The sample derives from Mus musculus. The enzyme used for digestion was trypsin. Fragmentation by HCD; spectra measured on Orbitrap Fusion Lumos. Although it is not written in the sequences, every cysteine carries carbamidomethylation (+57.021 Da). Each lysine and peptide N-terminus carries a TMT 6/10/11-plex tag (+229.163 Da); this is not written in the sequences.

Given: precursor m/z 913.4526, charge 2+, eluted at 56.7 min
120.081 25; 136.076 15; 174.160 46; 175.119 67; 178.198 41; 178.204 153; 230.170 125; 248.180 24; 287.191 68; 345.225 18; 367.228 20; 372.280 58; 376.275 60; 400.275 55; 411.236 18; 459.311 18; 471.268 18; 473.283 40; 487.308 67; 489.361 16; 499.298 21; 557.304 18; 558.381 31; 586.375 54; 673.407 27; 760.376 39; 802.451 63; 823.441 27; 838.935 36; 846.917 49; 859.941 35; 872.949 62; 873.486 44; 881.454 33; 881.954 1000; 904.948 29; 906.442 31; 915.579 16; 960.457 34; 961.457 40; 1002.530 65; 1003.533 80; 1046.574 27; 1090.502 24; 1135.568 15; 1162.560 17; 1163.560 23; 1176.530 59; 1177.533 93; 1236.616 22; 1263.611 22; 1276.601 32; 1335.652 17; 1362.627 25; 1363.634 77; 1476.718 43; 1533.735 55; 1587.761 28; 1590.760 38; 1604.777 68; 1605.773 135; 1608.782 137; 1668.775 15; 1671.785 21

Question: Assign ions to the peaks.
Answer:
- 175.119: y1 +R
- 345.225: y3 +GL
- 287.191: b1 +G
- 400.275: b2 +L
- 487.308: b3 +S
- 586.375: b4 +V
- 673.407: b5 +S
- 802.451: b6 +E
- 873.486: b7 +A
- 1002.530: b8 +E
- 1162.560: b9 +C
- 1263.611: b10 +T
- 499.298: y5-CH4SO
- 760.376: y7-CH4SO
- 960.457: y9-CH4SO
- 1176.530: y11-CH4SO
- 1362.627: y13-CH4SO
- 372.280: a2
- 459.311: a3
- 558.381: a4
- 881.454: prec-CH4SO++
- 230.170: whole tag
- 961.457: y9-CH4SO 13C
- 1003.533: b8 13C
- 1163.560: b9 13C

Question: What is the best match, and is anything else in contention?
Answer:
* GLSVSEAECTAM(ox)GLR (confident)